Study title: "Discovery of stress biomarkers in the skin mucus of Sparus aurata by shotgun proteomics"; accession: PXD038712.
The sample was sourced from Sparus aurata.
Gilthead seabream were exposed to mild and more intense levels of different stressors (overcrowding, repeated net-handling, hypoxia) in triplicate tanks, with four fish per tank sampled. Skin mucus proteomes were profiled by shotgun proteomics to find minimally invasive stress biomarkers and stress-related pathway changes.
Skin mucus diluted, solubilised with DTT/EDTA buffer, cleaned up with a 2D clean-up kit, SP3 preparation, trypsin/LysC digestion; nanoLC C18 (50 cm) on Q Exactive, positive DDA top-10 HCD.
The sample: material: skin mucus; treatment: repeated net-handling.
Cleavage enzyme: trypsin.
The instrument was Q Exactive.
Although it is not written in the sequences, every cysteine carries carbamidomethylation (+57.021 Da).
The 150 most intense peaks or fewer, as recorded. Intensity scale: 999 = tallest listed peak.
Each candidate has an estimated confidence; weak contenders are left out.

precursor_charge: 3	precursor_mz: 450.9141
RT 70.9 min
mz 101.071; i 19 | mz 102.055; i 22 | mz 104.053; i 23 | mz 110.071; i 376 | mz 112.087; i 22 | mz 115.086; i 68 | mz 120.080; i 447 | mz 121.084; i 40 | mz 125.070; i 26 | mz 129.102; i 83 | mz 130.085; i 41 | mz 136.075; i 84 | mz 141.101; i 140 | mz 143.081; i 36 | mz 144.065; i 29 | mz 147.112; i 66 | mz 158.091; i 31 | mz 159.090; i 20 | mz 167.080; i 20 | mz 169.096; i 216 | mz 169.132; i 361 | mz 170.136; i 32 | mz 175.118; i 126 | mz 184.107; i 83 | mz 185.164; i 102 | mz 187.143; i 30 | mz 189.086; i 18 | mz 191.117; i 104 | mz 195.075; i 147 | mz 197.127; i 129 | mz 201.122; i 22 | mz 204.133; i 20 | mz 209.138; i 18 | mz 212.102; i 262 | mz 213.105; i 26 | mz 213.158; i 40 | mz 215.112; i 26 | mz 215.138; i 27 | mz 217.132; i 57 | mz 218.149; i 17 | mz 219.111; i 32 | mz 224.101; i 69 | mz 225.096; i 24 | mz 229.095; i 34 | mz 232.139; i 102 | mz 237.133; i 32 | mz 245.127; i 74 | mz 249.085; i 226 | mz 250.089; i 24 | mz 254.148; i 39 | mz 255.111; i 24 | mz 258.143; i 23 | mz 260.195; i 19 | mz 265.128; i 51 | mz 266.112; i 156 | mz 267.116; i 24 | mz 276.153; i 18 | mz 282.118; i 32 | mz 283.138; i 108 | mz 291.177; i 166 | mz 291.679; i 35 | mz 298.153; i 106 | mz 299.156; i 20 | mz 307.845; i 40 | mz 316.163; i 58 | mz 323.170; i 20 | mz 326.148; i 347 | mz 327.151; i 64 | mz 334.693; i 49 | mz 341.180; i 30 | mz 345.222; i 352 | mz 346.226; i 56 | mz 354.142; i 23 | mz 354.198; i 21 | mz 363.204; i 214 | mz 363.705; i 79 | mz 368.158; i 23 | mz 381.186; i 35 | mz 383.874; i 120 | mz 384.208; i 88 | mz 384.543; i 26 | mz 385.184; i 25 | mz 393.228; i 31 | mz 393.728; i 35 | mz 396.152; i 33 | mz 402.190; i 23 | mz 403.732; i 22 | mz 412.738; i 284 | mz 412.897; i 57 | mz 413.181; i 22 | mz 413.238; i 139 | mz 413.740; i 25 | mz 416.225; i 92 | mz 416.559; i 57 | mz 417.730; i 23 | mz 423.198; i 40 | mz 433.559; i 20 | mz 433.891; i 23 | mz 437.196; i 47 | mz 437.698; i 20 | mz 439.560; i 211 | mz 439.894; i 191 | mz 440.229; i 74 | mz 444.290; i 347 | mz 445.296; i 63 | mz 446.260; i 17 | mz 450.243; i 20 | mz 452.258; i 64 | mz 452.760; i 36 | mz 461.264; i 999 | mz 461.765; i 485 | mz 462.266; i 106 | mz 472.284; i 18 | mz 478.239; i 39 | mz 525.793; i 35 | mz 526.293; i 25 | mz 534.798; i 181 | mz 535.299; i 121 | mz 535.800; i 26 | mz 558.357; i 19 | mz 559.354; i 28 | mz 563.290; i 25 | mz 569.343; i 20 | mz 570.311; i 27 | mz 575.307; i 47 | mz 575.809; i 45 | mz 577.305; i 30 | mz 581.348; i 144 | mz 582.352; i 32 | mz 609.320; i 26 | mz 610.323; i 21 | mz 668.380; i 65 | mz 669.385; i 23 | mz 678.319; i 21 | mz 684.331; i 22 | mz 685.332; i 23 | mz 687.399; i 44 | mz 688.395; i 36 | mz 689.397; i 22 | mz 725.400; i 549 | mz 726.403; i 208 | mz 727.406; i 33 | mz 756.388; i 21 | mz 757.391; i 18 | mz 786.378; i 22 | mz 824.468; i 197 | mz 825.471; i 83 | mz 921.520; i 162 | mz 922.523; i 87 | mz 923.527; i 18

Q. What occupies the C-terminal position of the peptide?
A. Arginine, i.e. R.

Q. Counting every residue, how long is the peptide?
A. Its length is 13 residues.

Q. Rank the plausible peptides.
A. NPAFPVGSHVIGR, 0.99

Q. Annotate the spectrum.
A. 461.264 (y9(2+)), 725.400 (y7), 461.765 (y9(2+) M+1), 120.080 (imm F), 110.071 (imm H), 169.132 (int. PV-CO), 345.222 (y3), 444.290 (y4), 412.738 (y8(2+)), 212.102 (b2), 169.096 (int. PA), 363.204 (y7(2+)), 726.403 (y7 M+1), 824.468 (y8), 534.798 (y10(2+)), 291.177 (y5(2+)), 921.520 (y9), 266.112 (b3-NH3), 195.075 (b2-NH3), 581.348 (y5), 141.101 (int. PA-CO), 413.238 (y8(2+) M+1), 197.127 (int. PV), 175.118 (y1), 535.299 (y10(2+) M+1), 283.138 (b3), 462.266 (y9(2+) M+2), 191.117 (int. AF-CO), 232.139 (y2), 185.164 (int. VI-CO), 922.523 (y9 M+1), 184.107 (a2), 825.471 (y8 M+1), 363.705 (y7(2+) M+1), 245.127 (int. FP), 668.380 (y6), 445.296 (y4 M+1), 316.163 (int. PAF), 217.132 (int. FP-CO), 412.897 (y12(3+)), 346.226 (y3 M+1), 265.128 (b3-H2O), 334.693 (y6(2+)), 121.084 (imm F M+1), 213.158 (int. VI), 254.148 (int. PVG), 478.239 (int. PVGSH), 381.186 (int. VGSH), 291.679 (y5(2+) M+1), 525.793 (y10-H2O(2+)), 727.406 (y7 M+2), 282.118 (int. GSH), 219.111 (int. AF), 582.352 (y5 M+1), 170.136 (int. PV-CO M+1), 237.133 (int. HV), 158.091 (y1-NH3), 577.305 (int. PVGSHV), 341.180 (int. PVGS), 570.311 (y11(2+)), 213.105 (b2 M+1), 535.800 (y10(2+) M+2), 215.112 (y2-NH3), 413.740 (y8(2+) M+2), 526.293 (y10-H2O(2+) M+1), 267.116 (b3-NH3 M+1), 225.096 (int. SH), 669.385 (y6 M+1), 112.087 (imm R-NH3), 413.181 (b4-NH3), 403.732 (y8-H2O(2+)), 354.198 (y7-H2O(2+)), 923.527 (y9 M+2), 209.138 (int. HV-CO)